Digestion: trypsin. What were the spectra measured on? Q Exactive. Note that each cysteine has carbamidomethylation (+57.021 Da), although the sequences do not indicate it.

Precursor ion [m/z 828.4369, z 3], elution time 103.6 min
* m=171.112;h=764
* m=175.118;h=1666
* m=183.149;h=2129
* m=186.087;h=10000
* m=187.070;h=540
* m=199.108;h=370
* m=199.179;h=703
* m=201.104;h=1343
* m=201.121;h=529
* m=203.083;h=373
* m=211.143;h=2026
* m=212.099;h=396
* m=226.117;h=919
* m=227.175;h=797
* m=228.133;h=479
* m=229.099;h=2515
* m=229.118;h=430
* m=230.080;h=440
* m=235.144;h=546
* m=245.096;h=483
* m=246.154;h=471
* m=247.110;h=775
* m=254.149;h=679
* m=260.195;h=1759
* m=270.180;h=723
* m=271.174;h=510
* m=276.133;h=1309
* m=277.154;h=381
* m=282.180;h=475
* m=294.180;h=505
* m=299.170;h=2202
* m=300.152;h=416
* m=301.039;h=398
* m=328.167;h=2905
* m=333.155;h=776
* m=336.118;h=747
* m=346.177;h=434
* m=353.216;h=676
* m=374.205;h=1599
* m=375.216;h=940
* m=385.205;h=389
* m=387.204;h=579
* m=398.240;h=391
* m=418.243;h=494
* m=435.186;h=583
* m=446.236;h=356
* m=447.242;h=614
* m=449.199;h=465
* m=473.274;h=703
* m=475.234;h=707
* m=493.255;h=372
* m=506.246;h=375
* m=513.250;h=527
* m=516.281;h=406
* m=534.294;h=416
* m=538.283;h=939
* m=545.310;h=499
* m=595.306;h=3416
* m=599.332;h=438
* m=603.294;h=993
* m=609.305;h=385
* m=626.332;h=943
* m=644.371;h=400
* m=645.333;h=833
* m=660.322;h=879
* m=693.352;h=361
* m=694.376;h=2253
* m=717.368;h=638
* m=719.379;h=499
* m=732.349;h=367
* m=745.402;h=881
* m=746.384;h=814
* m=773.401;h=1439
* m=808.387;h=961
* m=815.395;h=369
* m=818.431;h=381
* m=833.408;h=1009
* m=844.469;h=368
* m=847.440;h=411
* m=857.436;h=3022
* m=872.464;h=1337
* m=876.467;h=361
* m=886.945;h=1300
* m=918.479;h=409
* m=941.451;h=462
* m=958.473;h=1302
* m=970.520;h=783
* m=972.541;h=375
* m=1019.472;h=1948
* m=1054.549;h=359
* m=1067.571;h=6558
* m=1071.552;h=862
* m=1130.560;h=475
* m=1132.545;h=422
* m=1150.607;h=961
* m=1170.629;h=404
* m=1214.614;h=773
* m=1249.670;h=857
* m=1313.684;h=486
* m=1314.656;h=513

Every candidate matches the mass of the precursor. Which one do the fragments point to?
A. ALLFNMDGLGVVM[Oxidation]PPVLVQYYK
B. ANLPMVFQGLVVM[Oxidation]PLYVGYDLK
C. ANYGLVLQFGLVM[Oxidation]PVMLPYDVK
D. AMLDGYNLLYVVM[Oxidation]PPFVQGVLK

Final answer: B, ANLPMVFQGLVVM[Oxidation]PLYVGYDLK. Count the b and y ions that match: 0 for A, 18 for B, 1 for C and 2 for D.

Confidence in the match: 99%
What each peak is: {"260.195": "y2", "375.216": "y3", "538.283": "y4", "595.306": "y5", "694.376": "y6", "857.436": "y7", "970.520": "y8", "1067.571": "y9", "534.294": "y9 2+", "1214.614": "y10", "1313.684": "y11", "186.087": "b2", "299.170": "b3", "626.332": "b6", "773.401": "b7", "958.473": "b9", "1071.552": "b10", "1170.629": "b11", "1150.607": "y10-CH4SO", "1249.670": "y11-CH4SO", "847.440": "y15-NH3 2+", "609.305": "b6-NH3", "941.451": "b9-NH3", "1054.549": "b10-NH3", "271.174": "a3", "745.402": "a7", "171.112": "int GL", "183.149": "int LP-CO", "201.104": "int PM-CO", "201.121": "int DL-CO", "211.143": "int LP", "228.133": "int NL", "229.099": "int PM", "229.118": "int DL", "245.096": "int M[Oxidation]P", "247.110": "int VM[Oxidation]", "270.180": "int GLV", "276.133": "int FQ", "277.154": "int LY", "328.167": "int PMV", "333.155": "int FQG", "336.118": "int GYD", "346.177": "int VVM[Oxidation]", "374.205": "int PLY", "398.240": "int QGLV", "435.186": "int VGYD", "446.236": "int FQGL", "449.199": "int GYDL", "473.274": "int PLYV", "475.234": "int PMVF", "603.294": "int PMVFQ"}